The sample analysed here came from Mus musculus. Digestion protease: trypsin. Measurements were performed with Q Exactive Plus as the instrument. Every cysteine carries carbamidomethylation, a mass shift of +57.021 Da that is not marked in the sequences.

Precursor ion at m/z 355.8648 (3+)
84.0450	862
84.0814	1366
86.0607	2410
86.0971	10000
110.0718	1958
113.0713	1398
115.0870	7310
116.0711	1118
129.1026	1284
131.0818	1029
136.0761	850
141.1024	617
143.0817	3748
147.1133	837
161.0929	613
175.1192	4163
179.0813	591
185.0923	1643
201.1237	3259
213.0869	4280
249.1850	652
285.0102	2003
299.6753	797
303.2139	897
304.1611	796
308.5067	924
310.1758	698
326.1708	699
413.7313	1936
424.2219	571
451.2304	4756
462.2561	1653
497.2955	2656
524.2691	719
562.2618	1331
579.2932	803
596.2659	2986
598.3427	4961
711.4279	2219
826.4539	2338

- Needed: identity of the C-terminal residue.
  R, arginine.

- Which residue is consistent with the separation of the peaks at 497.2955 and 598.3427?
  A residue mass of 101.0477, that of threonine (T), matches the observed gap of 101.0472.

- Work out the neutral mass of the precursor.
  It comes to 1064.573 Da, via (m/z − 1.00728) × 3.

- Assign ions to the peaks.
  175.12 (y1+), 303.21 (y2+), 497.30 (y4+), 598.34 (y5+), 299.68 (y5++), 711.43 (y6+), 826.45 (y7+), 413.73 (y7++), 462.26 (y8++), 308.51 (y8+++), 143.08 (b2+), 115.09 (a2+), 185.09 (int PD-CO), 213.09 (int PD), 326.17 (int PDI), 84.08 (immonium K-NH3), 86.10 (immonium L/I), 110.07 (immonium H)

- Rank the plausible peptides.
  1) AAPDITGHKR (firm, 99%)